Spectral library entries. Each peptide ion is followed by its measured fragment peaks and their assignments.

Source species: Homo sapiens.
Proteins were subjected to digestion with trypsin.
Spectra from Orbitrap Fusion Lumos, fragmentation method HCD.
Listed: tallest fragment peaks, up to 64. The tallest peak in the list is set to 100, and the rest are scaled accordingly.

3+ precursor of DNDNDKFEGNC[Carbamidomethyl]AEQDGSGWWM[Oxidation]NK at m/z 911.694
159.092 33 imm. W
171.076 16
175.119 18
185.055 13
226.118 14
230.077 32 b2
232.075 11 internal-C[Carbamidomethyl]A
240.098 19
244.092 12 internal-QD
261.156 49 y2
332.102 11 internal-GNC[Carbamidomethyl]
344.193 22 y3-CH4SO
345.104 16 b3
355.124 12
361.117 17 internal-C[Carbamidomethyl]AE
408.191 77 y3
455.261 26
530.272 39 y4-CH4SO
540.350 27
557.148 13 b5-NH3
568.346 34
574.174 21 b5
594.270 100 y4
595.321 14
609.737 25
625.364 11
655.240 24 b11^2
685.245 13 b6-NH3
698.419 23
708.404 69
726.414 47
758.893 30
773.373 28 y6-CH4SO
780.352 19 y5
819.364 14
831.324 22 b7-H2O
832.316 13 b7-NH3
837.370 54 y6
849.336 34 b7
860.404 13 y7-CH4SO
894.502 40
902.498 11
902.993 18
917.426 42 y8-CH4SO
924.403 28 y7
961.356 14 b8-NH3
978.379 58 b8
981.424 87 y8
1032.453 42 y9-CH4SO
1035.398 17 b9
1096.449 83 y9
1143.488 28
1149.444 35 b10
1160.515 18 y10-CH4SO
1207.485 40 y10-NH3
1224.511 29 y10
1241.559 11
1289.553 17 y11-CH4SO
1335.542 11 y11-H2O
1336.534 13 y11-NH3
1353.549 37 y11
1424.589 13 y12
1509.552 15 b13
1516.770 12
Confidence in the match: very high, 98%